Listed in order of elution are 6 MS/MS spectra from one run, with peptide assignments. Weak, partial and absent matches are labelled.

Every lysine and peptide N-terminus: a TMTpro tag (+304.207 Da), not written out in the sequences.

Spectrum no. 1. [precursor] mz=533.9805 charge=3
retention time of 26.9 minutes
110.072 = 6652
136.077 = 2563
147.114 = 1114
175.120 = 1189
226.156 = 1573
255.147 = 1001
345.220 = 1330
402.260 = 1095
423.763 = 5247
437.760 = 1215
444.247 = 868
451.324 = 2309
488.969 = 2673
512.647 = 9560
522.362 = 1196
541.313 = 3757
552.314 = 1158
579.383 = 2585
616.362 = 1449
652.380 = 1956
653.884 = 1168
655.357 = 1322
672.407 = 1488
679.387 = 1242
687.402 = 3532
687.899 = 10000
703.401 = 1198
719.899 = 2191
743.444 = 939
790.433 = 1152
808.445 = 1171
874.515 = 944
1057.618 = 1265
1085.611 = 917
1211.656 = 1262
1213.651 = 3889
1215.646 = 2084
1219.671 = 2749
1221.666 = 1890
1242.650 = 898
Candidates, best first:
1. RVQ[Deamidated]ANM[Oxidation]GAK [likely]
Explained peaks:
110.072 = 6652 none
136.077 = 2563 none
147.114 = 1114 none
175.120 = 1189 none
226.156 = 1573 none
255.147 = 1001 none
345.220 = 1330 b(3)++
402.260 = 1095 none
423.763 = 5247 none
437.760 = 1215 b(5)++
444.247 = 868 none
451.324 = 2309 y(1)
488.969 = 2673 none
512.647 = 9560 precursor-CH4SO+++
522.362 = 1196 y(2)
541.313 = 3757 none
552.314 = 1158 none
579.383 = 2585 y(3)
616.362 = 1449 none
652.380 = 1956 none
653.884 = 1168 none
655.357 = 1322 none
672.407 = 1488 b(3)-NH3
679.387 = 1242 none
687.402 = 3532 none
687.899 = 10000 none
703.401 = 1198 none
719.899 = 2191 none
743.444 = 939 b(4)-NH3
790.433 = 1152 none
808.445 = 1171 none
874.515 = 944 b(5)
1057.618 = 1265 none
1085.611 = 917 b(8)-CH4SO
1211.656 = 1262 none
1213.651 = 3889 none
1215.646 = 2084 none
1219.671 = 2749 none
1221.666 = 1890 none
1242.650 = 898 none

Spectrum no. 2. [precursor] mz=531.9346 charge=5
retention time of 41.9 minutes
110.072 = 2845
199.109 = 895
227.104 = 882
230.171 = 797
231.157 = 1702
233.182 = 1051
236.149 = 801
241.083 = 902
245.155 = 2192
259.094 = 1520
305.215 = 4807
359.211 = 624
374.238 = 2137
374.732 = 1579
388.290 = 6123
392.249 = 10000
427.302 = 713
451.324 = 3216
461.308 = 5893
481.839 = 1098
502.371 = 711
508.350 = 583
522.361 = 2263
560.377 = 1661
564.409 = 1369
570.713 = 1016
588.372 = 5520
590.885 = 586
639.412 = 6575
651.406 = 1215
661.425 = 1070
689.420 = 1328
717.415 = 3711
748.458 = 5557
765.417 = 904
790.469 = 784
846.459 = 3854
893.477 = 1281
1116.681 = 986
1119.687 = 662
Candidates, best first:
1. SPVEEVKPKPEAK as its M+1 isotope [confident]
Mods: only the fixed ones
Monoisotopic mass: 2653.6161 Da
Explained intensity: 71%
Bonds covered: 11 of 12
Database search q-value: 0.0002
Explained peaks:
110.072 = 2845 none
199.109 = 895 internal-PE-CO
227.104 = 882 internal-PE
230.171 = 797 none
231.157 = 1702 none
233.182 = 1051 none
236.149 = 801 none
241.083 = 902 internal-EE-H2O
245.155 = 2192 none
259.094 = 1520 internal-EE
305.215 = 4807 intact tag
359.211 = 624 none
374.238 = 2137 none
374.732 = 1579 y(4)++
388.290 = 6123 none
392.249 = 10000 b(1)
427.302 = 713 none
451.324 = 3216 y(1)
461.308 = 5893 a(2)
481.839 = 1098 none
502.371 = 711 none
508.350 = 583 none
522.361 = 2263 y(2)
560.377 = 1661 a(3)
564.409 = 1369 none
570.713 = 1016 y(7)+++
588.372 = 5520 b(3)
590.885 = 586 y(5)++
639.412 = 6575 y(6)++
651.406 = 1215 y(3)
661.425 = 1070 internal-EVK
689.420 = 1328 b(7)++
717.415 = 3711 b(4)
748.458 = 5557 y(4)
765.417 = 904 none
790.469 = 784 internal-EEVK
846.459 = 3854 b(5)
893.477 = 1281 none
1116.681 = 986 none
1119.687 = 662 none

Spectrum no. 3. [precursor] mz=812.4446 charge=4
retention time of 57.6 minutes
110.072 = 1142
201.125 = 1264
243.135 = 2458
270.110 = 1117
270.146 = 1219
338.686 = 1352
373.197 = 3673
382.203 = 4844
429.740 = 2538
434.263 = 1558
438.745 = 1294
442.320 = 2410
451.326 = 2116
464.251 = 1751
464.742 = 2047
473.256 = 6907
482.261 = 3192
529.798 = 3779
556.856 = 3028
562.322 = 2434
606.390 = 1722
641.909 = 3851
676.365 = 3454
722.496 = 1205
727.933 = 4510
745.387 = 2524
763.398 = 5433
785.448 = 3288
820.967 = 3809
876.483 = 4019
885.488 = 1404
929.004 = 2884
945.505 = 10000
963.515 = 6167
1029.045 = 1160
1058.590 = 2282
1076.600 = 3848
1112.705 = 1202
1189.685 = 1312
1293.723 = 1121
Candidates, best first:
1. EQNSLSLLEASEADGDAVNDKK as its M+1 isotope [confident]
Mods: only the fixed ones
Monoisotopic mass: 3244.7245 Da
Explained intensity: 68%
Bonds covered: 18 of 21
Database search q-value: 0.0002
Explained peaks:
110.072 = 1142 none
201.125 = 1264 internal-SL
243.135 = 2458 internal-LE
270.110 = 1117 none
270.146 = 1219 none
338.686 = 1352 none
373.197 = 3673 none
382.203 = 4844 none
429.740 = 2538 none
434.263 = 1558 b(1)
438.745 = 1294 none
442.320 = 2410 y(2)++
451.326 = 2116 y(1)
464.251 = 1751 none
464.742 = 2047 none
473.256 = 6907 none
482.261 = 3192 none
529.798 = 3779 none
556.856 = 3028 y(4)++
562.322 = 2434 b(2)
606.390 = 1722 y(5)++
641.909 = 3851 y(6)++
676.365 = 3454 b(3)
722.496 = 1205 none
727.933 = 4510 y(8)++
745.387 = 2524 b(4)-H2O
763.398 = 5433 b(4)
785.448 = 3288 y(9)++
820.967 = 3809 y(10)++
876.483 = 4019 b(5)
885.488 = 1404 y(11)++
929.004 = 2884 y(12)++
945.505 = 10000 b(6)-H2O
963.515 = 6167 b(6)
1029.045 = 1160 y(14)++
1058.590 = 2282 b(7)-H2O
1076.600 = 3848 b(7)
1112.705 = 1202 y(4)
1189.685 = 1312 b(8)
1293.723 = 1121 none

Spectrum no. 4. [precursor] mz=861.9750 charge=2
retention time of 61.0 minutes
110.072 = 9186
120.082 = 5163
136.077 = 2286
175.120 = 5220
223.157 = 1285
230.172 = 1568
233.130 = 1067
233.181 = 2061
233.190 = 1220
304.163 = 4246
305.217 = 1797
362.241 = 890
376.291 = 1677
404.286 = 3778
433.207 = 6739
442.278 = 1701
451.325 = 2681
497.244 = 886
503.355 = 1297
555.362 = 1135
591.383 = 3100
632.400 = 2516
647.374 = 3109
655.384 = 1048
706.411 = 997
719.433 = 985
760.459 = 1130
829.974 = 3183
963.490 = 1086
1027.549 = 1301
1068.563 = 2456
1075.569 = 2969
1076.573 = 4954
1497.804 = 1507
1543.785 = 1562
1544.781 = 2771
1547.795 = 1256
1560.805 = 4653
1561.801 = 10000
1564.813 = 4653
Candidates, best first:
1. VLDSFSN[Deamidated]GM[Oxidation]K [probable]
Mods: deamidation on N7 and oxidation on M9
Monoisotopic mass: 1721.9155 Da
Precursor mass error: +11.6 ppm
Explained intensity: 28%
Bonds covered: 5 of 9
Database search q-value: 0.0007
Explained peaks:
110.072 = 9186 none
120.082 = 5163 imm. F
136.077 = 2286 none
175.120 = 5220 none
223.157 = 1285 none
230.172 = 1568 none
233.130 = 1067 none
233.181 = 2061 none
233.190 = 1220 none
304.163 = 4246 none
305.217 = 1797 intact tag
362.241 = 890 none
376.291 = 1677 a(1)
404.286 = 3778 b(1)
433.207 = 6739 none
442.278 = 1701 none
451.325 = 2681 y(1)
497.244 = 886 none
503.355 = 1297 none
555.362 = 1135 none
591.383 = 3100 y(3)-CH4SO
632.400 = 2516 b(3)
647.374 = 3109 none
655.384 = 1048 y(3)
706.411 = 997 y(4)-CH4SO
719.433 = 985 b(4)
760.459 = 1130 none
829.974 = 3183 precursor-CH4SO++
963.490 = 1086 none
1027.549 = 1301 y(7)-CH4SO
1068.563 = 2456 b(7)
1075.569 = 2969 none
1076.573 = 4954 none
1497.804 = 1507 none
1543.785 = 1562 none
1544.781 = 2771 none
1547.795 = 1256 none
1560.805 = 4653 none
1561.801 = 10000 none
1564.813 = 4653 none

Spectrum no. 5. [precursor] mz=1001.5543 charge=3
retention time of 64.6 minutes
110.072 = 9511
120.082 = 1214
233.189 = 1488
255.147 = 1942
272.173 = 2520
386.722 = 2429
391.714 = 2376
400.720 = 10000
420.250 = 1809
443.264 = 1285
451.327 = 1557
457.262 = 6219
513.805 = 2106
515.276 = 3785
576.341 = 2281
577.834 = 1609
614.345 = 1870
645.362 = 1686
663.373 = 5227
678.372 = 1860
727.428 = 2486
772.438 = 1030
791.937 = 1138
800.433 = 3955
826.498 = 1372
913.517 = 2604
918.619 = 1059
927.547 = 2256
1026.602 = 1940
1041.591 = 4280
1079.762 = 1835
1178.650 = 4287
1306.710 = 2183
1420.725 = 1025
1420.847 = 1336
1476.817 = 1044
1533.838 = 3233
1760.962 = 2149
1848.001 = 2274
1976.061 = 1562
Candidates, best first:
1. DGVSHLIQSGGLGGLQHNTVLVGWPR as its M+1 isotope [confident]
Mods: only the fixed ones
Monoisotopic mass: 3000.6218 Da
Explained intensity: 88%
Bonds covered: 21 of 25
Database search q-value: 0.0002
Explained peaks:
110.072 = 9511 imm. H
120.082 = 1214 none
233.189 = 1488 none
255.147 = 1942 y(2)-NH3
272.173 = 2520 y(2)
386.722 = 2429 none
391.714 = 2376 b(5)-H2O++
400.720 = 10000 b(5)++
420.250 = 1809 b(1)
443.264 = 1285 none
451.327 = 1557 none
457.262 = 6219 b(6)++
513.805 = 2106 b(7)++
515.276 = 3785 y(4)
576.341 = 2281 b(3)
577.834 = 1609 b(8)++
614.345 = 1870 y(5)
645.362 = 1686 b(4)-H2O
663.373 = 5227 b(4)
678.372 = 1860 b(11)++
727.428 = 2486 y(6)
772.438 = 1030 a(5)
791.937 = 1138 b(14)++
800.433 = 3955 b(5)
826.498 = 1372 y(7)
913.517 = 2604 b(6)
918.619 = 1059 none
927.547 = 2256 y(8)
1026.602 = 1940 b(7)
1041.591 = 4280 y(9)
1079.762 = 1835 none
1178.650 = 4287 y(10)
1306.710 = 2183 y(11)
1420.725 = 1025 none
1420.847 = 1336 none
1476.817 = 1044 y(13)
1533.838 = 3233 y(14)
1760.962 = 2149 y(17)
1848.001 = 2274 y(18)
1976.061 = 1562 y(19)

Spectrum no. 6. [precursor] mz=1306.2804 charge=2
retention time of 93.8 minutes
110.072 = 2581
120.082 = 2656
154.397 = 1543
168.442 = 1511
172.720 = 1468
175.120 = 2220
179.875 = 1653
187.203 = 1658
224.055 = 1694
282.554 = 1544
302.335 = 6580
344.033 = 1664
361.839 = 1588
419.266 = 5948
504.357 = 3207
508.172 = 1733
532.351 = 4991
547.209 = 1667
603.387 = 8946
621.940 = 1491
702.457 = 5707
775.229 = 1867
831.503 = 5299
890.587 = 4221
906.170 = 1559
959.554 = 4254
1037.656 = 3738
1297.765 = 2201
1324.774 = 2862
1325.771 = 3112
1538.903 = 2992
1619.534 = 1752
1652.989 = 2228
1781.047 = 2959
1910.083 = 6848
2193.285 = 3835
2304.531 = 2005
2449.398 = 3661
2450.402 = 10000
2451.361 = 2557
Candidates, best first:
1. NLAVEQLTLSAEFPVPLPVLR as its M+1 isotope [confident]
Mods: only the fixed ones
Monoisotopic mass: 2609.5117 Da
Explained intensity: 46%
Bonds covered: 11 of 20
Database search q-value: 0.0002
Explained peaks:
110.072 = 2581 none
120.082 = 2656 imm. F
154.397 = 1543 none
168.442 = 1511 none
172.720 = 1468 none
175.120 = 2220 y(1)
179.875 = 1653 none
187.203 = 1658 none
224.055 = 1694 none
282.554 = 1544 none
302.335 = 6580 none
344.033 = 1664 none
361.839 = 1588 none
419.266 = 5948 b(1)
504.357 = 3207 a(2)
508.172 = 1733 none
532.351 = 4991 b(2)
547.209 = 1667 none
603.387 = 8946 b(3)
621.940 = 1491 none
702.457 = 5707 b(4)
775.229 = 1867 none
831.503 = 5299 b(5)
890.587 = 4221 y(8)
906.170 = 1559 none
959.554 = 4254 b(6)
1037.656 = 3738 y(9)
1297.765 = 2201 none
1324.774 = 2862 y(12)
1325.771 = 3112 y(12) isotope
1538.903 = 2992 y(14)
1619.534 = 1752 none
1652.989 = 2228 none
1781.047 = 2959 none
1910.083 = 6848 none
2193.285 = 3835 none
2304.531 = 2005 none
2449.398 = 3661 none
2450.402 = 10000 none
2451.361 = 2557 none

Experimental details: Taxonomy: Mus musculus. Trizol phase separation; XRNAX interphase extraction after 254 nm UV crosslinking, silica purification, RNase A; trypsin digestion, on-column TMT labelling, high-pH fractionation; nano-LC PepMap C18, Q Exactive HF-X, HCD, data-dependent acquisition. Recorded for this sample: material: whole brain. Cleavage enzyme: trypsin. Acquisition details: instrument Q Exactive HF-X, fragmentation HCD.